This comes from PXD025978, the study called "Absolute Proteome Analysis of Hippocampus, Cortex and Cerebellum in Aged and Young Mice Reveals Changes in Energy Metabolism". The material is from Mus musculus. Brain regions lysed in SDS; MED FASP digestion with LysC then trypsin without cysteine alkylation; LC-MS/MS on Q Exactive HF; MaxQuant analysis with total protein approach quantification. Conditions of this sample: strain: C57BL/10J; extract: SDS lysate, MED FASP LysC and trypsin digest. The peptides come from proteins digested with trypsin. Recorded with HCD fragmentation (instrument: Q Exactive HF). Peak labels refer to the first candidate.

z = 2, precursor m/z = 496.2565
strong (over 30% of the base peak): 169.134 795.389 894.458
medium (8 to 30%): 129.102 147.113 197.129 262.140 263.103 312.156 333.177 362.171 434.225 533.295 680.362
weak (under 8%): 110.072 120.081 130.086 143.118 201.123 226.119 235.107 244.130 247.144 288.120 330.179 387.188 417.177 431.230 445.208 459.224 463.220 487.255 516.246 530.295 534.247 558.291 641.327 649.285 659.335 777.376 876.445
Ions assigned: b3 (362.171) | b4 (459.224) | b5 (558.291) | a4 (431.230) | a5 (530.295)
Suggested sequence: TM(ox)LPVGCVR
Confidence: weak
Close rivals: M(ox)RIQNADK (very weak)
Observed mass: 990.498 Da